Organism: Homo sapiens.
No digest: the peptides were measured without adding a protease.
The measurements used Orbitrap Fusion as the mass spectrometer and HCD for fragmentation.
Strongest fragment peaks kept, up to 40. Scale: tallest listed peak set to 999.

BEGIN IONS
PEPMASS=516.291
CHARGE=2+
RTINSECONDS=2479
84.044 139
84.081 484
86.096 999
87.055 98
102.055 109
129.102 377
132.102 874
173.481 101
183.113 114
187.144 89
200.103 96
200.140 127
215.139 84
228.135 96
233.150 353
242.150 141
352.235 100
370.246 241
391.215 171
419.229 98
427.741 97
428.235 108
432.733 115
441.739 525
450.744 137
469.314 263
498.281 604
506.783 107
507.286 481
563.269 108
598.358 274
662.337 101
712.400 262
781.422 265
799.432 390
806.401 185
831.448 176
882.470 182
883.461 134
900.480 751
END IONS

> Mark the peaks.
84.044: imm E-H2O, 84.081: imm K-NH3, 86.096: imm L/I, 87.055: imm N, 102.055: imm E, 132.102: y1, 200.140: internal QV-CO, 215.139: y2-H2O, 228.135: internal QV, 233.150: y2, 242.150: internal LQ, 352.235: b3-H2O, 370.246: b3, 391.215: b7-H2O++, 441.739: b8-H2O++, 450.744: b8++, 469.314: b4, 507.286: precursor-H2O++, 563.269: y5, 598.358: b5, 662.337: y6, 712.400: b6, 781.422: b7-H2O, 799.432: b7, 882.470: b8-H2O, 883.461: b8-NH3, 900.480: b8

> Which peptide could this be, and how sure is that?
KLQVENSTL
P(correct): 0.99